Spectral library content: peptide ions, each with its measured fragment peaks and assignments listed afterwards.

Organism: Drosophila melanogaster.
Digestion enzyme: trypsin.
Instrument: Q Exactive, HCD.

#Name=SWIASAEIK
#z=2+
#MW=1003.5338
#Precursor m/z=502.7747
Mass|abundance|Ion
246.1235|100|a2
274.1182|86|b2
731.4294|54|y7
187.0865|49|
120.0810|46|
618.3450|46|y6
136.0756|44|
129.1023|39|y1-18
110.0715|35|
132.0808|34|
115.0504|29|
359.1560|28|int. ASAE
260.1965|26|y2
147.1127|26|y1
175.1189|22|
547.3079|18|y5
472.2393|18|
288.1183|16|int. SAE
303.2134|15|
130.0863|14|y1-17
272.1741|13|
159.0915|13|Imm-W
187.1437|12|
199.1803|11|
249.1595|10|
243.1337|10|
215.1386|9|
130.0651|9|
201.1227|9|
444.2467|8|
159.0763|8|
102.0553|8|Imm-E
173.1284|8|
454.2284|7|
616.7853|7|
104.0531|7|
177.1019|7|
201.0862|7|
401.2036|7|int. SAEI
371.2294|7|y3-18
185.1284|7|
197.1285|7|
251.1504|6|
157.1333|6|
249.1230|6|
759.4214|6|
212.1027|6|
448.7439|6|
229.1183|6|
229.0963|6|
259.0741|5|
515.3051|5|
167.0812|5|
389.2387|5|y3
316.6664|5|
460.2759|5|y4
431.2032|5|
550.3001|5|
325.1867|5|
387.2018|5|b3
314.1704|5|int. AEI
422.1949|5|
560.2444|4|
223.1560|4|
Confidence: very strong

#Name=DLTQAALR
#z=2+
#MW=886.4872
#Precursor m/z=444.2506
Mass|abundance|Ion
201.1232|100|a2
359.0280|91|
659.3828|53|y6
430.2769|49|y4
175.1188|32|y1
558.3353|29|y5
229.1178|20|b2
167.0553|19|
359.2397|15|y3
541.3087|15|y5-17
291.1553|10|
149.0447|9|
119.0817|9|
230.1133|9|int. TQ
341.0167|9|
183.1130|8|
225.0428|7|
199.1802|7|
143.0815|7|int. AA
342.9966|6|
288.2035|6|y2
270.6666|6|
271.1745|6|y2-17
101.0713|5|Imm-Q
158.0925|5|y1-17
141.1020|5|
301.1512|5|int. TQA
129.1024|5|
173.0918|4|
147.1127|4|
129.0658|4|
130.0651|4|
312.1533|4|b3-18
143.1183|4|
195.0761|4|
426.2323|4|
645.3607|4|
120.0812|4|
136.0760|4|
615.3562|3|
227.1759|3|
156.1017|3|
212.1041|3|int. TQ-18
285.1558|3|
642.3579|3|y6-17
324.9853|3|
540.3248|3|
413.2523|3|y4-17
112.0871|3|Imm-R-17
260.1395|3|
310.1757|3|
435.2422|3|parent-18^2+
342.2137|3|y3-17
284.1601|3|
385.1999|3|
184.0965|2|
187.0868|2|
782.4530|2|
110.0715|2|
132.0805|2|
115.0865|2|int. AA-28
372.1876|2|int. TQAA
272.1538|2|
223.0636|2|
Confidence: very strong

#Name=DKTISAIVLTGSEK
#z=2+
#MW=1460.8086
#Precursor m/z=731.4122
Mass|abundance|Ion
129.1020|100|y1-18
1004.5586|50|y10
226.1178|49|b2-18
244.1284|42|b2
345.1757|29|b3
136.0753|27|
521.2545|26|y5
634.3383|24|y6
1117.6436|23|y11
1218.6881|21|y12
147.1124|21|y1
283.1389|21|
327.1652|19|b3-18
595.1094|19|
733.4073|19|y7
201.1228|17|int. IS
420.2075|17|y4
917.5266|17|y9
400.2192|15|
209.0909|15|
428.2492|14|
846.4913|14|y8
175.1185|14|
229.1178|12|
120.0806|12|
371.2302|12|int. SAIV
130.0859|11|y1-17
215.1382|11|int. TI
628.3296|10|
258.1441|10|y2-18
187.1434|9|int. TI-28
440.2497|9|b4-18
577.1006|9|
227.1018|9|b2-17
101.0710|9|
616.3287|8|b6
183.1122|8|int. IS-18
110.0713|8|
309.1547|8|
549.1044|8|
301.1501|8|
832.4281|8|
199.1074|8|
515.2411|7|
169.1331|7|
600.3342|7|
199.1429|7|
272.1581|7|int. ISA
314.2067|7|int. VLT
171.1486|7|
102.0548|7|Imm-E
240.1329|7|
735.3992|7|
741.4087|7|
173.1281|6|int. IS-28
497.3181|6|
458.2574|6|b4
233.1307|6|
343.1244|6|
363.1867|6|y3
185.1277|6|int. AI
1200.6851|6|y12-18
294.1795|6|
382.2072|6|
Confidence: very strong